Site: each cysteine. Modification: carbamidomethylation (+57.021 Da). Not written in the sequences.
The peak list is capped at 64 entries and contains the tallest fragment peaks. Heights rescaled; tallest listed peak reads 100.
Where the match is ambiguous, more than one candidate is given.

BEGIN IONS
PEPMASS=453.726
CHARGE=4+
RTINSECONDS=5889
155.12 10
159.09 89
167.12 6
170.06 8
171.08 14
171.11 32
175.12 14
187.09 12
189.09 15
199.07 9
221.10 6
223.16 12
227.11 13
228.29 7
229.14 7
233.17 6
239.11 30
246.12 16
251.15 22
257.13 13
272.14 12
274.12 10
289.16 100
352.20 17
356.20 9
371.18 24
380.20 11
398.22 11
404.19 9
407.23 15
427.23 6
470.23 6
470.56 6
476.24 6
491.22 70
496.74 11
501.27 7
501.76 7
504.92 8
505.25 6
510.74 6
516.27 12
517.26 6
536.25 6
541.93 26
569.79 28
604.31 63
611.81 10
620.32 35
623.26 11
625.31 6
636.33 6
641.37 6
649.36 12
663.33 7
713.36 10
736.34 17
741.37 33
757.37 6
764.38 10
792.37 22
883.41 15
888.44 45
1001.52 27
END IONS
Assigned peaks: y2 at 289.16; imm(W) at 159.09; y4 at 491.22; y5 at 604.31; y7 at 888.44; y10++ at 620.32; y6 at 741.37; b2 at 171.11; internal-TH at 239.11; y9++ at 569.79; y8 at 1001.52; y6++ at 371.18; internal-HL at 251.15; internal-THL at 352.20; internal-SW-CO at 246.12; y1 at 175.12; internal-HL-CO at 223.16; y2-NH3 at 272.14; internal-HLF at 398.22; y9+++ at 380.20; y11++ at 713.36; y10-NH3++ at 611.81; internal-SW at 274.12; y3 at 404.19; y8++ at 501.27; internal-TH-H2O at 221.10
Assignment: GLESWTHLFHLSDNR
ID confidence: high
Competing matches: none
Mods: none
Elemental formula: C81H118N24O24
Backbone bonds with an ion: 12 of 14
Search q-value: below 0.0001

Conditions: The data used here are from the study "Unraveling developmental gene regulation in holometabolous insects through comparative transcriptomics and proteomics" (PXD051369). Material from Bombyx mori was analysed. The sample: material: whole animal; time: pupa, day 3 post-pupation; stage: pupa. Cleavage enzyme: trypsin. Precursors were fragmented using HCD; instrument: Orbitrap Exploris 480.